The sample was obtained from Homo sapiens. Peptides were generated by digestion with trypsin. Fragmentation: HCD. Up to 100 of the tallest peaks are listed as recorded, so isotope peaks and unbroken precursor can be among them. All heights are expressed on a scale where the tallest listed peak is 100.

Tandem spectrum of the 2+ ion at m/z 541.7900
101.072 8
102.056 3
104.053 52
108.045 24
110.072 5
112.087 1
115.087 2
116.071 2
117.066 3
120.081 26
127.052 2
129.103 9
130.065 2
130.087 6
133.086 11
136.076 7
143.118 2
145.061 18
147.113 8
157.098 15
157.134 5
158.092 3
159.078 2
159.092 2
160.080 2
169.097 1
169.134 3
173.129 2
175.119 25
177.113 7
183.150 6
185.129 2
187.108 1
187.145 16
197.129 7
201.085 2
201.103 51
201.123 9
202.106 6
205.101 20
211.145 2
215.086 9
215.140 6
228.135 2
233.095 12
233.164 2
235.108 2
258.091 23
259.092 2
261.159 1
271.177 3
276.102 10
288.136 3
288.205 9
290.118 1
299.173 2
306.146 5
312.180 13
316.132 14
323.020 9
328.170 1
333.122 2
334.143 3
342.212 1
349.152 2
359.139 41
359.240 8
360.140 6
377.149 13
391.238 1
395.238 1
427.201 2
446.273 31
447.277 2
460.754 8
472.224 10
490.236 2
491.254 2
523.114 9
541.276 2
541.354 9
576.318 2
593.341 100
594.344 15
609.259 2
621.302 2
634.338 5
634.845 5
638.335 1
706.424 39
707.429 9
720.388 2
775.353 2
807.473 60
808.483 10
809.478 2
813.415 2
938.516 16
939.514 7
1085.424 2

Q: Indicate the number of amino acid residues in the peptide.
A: Number of residues: 9.

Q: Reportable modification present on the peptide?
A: Yes, it is modified: carbamylation on the N-terminus.

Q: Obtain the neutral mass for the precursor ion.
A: Neutral mass: 1081.565 Da; formula: (m/z − 1.00728) × 2.

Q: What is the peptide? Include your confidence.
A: [Carbamyl]-TMTLFSALR
Certainty: 0.99
Could also be: nothing close

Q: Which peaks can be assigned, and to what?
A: imm M at 104.053; imm R-NH3 at 112.087; a1 at 117.066; imm F at 120.081; b1 at 145.061; int(AL-CO) at 157.134; y1-NH3 at 158.092; int(SA) at 159.078; y1 at 175.119; int(AL) at 185.129; int(TL-CO) at 187.145; int(TL-H2O) at 197.129; int(MT-CO) at 205.101; int(MT-H2O) at 215.086; int(TL) at 215.140; int(MT) at 233.095; int(LF-CO) at 233.164; int(FS) at 235.108; b2-H2O at 258.091; b2-H2O isotope at 259.092; int(LF) at 261.159; y2-NH3 at 271.177; b2 at 276.102; int(FSA-H2O) at 288.136; y2 at 288.205; int(FSA) at 306.146; y3-NH3 at 342.212; a3 at 349.152; b3-H2O at 359.139; y3 at 359.240; b3-H2O isotope at 360.140; b3 at 377.149; y7-H2O^2+ at 395.238; y4 at 446.273; y4 isotope at 447.277; y8-H2O^2+ at 460.754; b4-H2O at 472.224; b4 at 490.236; y5-NH3 at 576.318; y5 at 593.341; y5 isotope at 594.344; y6 at 706.424; y6 isotope at 707.429; y7 at 807.473; y7 isotope at 808.483; y8 at 938.516; y8 isotope at 939.514

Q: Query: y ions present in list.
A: y1, y2, y3, y4, y5, y6, y7 and y8.

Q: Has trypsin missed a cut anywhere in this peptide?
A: The peptide contains none.

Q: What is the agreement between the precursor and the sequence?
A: Compared with the calculated m/z (541.7868), the error amounts to +5.9 ppm.